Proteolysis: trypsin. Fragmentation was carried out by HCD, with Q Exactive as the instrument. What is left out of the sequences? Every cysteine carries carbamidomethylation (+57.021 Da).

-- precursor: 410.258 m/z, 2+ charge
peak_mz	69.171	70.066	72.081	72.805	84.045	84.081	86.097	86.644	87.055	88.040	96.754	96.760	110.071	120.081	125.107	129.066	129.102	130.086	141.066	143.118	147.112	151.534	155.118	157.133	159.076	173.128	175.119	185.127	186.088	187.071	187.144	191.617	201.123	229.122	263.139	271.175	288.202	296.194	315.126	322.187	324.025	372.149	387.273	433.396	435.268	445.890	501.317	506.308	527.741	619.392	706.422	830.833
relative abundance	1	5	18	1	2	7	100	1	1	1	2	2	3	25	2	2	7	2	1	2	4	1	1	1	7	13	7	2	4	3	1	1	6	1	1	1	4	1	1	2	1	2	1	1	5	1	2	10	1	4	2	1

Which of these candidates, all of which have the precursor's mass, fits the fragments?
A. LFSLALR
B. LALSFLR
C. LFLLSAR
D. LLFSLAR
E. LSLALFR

Select E (LSLALFR).

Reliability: confident, 99%
Peak assignments: 175.119 (y1), 322.187 (y2), 435.268 (y3), 506.308 (y4), 619.392 (y5), 706.422 (y6), 201.123 (b2), 296.194 (b3-H2O), 173.128 (a2), 157.133 (internal LA-CO), 185.127 (internal LA), 86.097 (imm. L/I), 120.081 (imm. F)